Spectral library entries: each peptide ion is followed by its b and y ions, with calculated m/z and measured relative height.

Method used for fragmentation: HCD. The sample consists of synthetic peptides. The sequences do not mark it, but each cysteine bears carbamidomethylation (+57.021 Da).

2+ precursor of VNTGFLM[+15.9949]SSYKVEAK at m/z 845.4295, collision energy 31
147.113; 0.44 y1
214.119; 0.73 b2
218.150; 0.91 y2
315.166; 0.23 b3
347.193; 0.40 y3
372.188; 0.18 b4
446.261; 0.44 y4
519.256; 0.17 b5
529.763; 0.14 y9 2+
574.356; 0.35 y5
586.305; 0.21 y10 2+
632.340; 0.05 b6
659.839; 0.23 y11 2+
688.350; 0.52 y12 2+
737.419; 0.25 y6
738.874; 0.96 y13 2+
779.376; 0.06 b7
795.895; 0.51 y14 2+
824.451; 0.36 y7
911.483; 1.00 y8
1058.519; 0.89 y9
1171.603; 0.80 y10
1244.598; 0.05 b11
1318.671; 0.25 y11
1343.666; 0.07 b12
1375.693; 0.35 y12
1472.709; 0.16 b13
1476.740; 0.21 y13

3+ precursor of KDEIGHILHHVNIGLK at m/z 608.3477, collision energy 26
147.113; 0.32 y1
159.113; 0.06 y3 2+
187.090; 0.04 b3 2+
244.129; 0.07 b2
260.197; 0.06 y2
317.218; 0.08 y3
390.740; 0.24 y7 2+
453.756; 0.06 b8 2+
459.269; 0.23 y8 2+
515.811; 0.16 y9 2+
522.285; 0.24 b9 2+
572.353; 0.07 y10 2+
590.815; 0.18 b10 2+
640.349; 0.08 b11 2+
643.414; 0.22 y6
680.336; 0.07 b6
697.370; 0.17 b12 2+
725.936; 0.21 y13 2+
780.473; 0.22 y7
782.423; 0.32 b14 2+
790.457; 0.31 y14 2+
793.420; 0.06 b7
838.965; 0.30 b15 2+
847.970; 1.00 y15 2+
906.504; 0.07 b8
917.532; 0.25 y8

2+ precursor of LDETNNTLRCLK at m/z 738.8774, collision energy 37
147.113; 0.40 y1
229.118; 1.00 b2
260.197; 0.15 y2
358.161; 0.21 b3
420.228; 0.21 y3
452.755; 0.03 y7 2+
459.209; 0.03 b4
509.777; 0.09 y8 2+
560.301; 0.23 y9 2+
576.329; 0.34 y4
624.822; 0.15 y10 2+
682.335; 0.16 y11 2+
689.413; 0.38 y5
790.460; 0.43 y6
904.503; 0.51 y7
1018.546; 0.66 y8
1057.527; 0.12 b9
1119.594; 0.46 y9
1217.558; 0.10 b10
1248.636; 0.19 y10
1363.663; 0.17 y11